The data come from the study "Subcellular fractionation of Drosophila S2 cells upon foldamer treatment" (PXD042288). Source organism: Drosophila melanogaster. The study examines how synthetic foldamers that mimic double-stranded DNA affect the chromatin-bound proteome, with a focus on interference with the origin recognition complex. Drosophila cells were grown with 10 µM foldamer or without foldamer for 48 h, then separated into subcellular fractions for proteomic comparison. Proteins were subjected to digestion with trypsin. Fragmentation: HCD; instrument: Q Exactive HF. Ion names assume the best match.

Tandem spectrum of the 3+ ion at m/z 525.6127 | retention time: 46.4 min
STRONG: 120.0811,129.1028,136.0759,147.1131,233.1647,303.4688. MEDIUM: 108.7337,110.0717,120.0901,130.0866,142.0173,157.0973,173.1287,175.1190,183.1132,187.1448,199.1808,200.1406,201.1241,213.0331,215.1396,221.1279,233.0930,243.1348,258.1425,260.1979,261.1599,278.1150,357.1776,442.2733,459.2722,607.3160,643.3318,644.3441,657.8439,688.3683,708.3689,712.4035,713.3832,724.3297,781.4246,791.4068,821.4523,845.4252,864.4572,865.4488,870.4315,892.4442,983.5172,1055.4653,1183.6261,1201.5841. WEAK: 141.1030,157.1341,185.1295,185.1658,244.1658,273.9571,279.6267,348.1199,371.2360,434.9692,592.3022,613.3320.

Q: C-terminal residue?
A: K (lysine).

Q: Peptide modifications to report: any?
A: Yes, this peptide carries oxidation on M9.

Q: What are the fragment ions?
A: 147.1131 y1 +K; 260.1979 y2 +L; 607.3160 y5 +M(+15.99)AE; 708.3689 y6 +T; 845.4252 y7 +H; 1201.5841 y10 +ENI; 657.8439 y11²⁺ +I; 261.1599 b2 +FL; 129.1028 y1-H2O; 130.0866 y1-NH3; 371.2360 y3-H2O; 442.2733 y4-H2O; 781.4246 y7-CH4SO; 592.3022 y10-H2O²⁺; 712.4035 b6-H2O; 713.3832 b6-NH3; 233.1647 a2; 215.1396 internal-IE-CO; 243.1348 internal-IE; 357.1776 internal-IEN; 110.0717 immonium H; 120.0811 immonium F

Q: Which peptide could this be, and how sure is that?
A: FLIENIHTM(+15.99)AELK [0.99]

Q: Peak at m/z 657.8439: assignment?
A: For m/z 657.8439, the assignment is y11²⁺: the last 11 residues (IENIHTMAELK), charge 2+.

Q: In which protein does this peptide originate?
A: Ribosome biogenesis protein BRX1 homolog (CG11583, Q9VZE6), residues 133 to 145.

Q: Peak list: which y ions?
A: y1, y2, y5, y6, y7, y10 and y11.

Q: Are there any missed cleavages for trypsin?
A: It has none.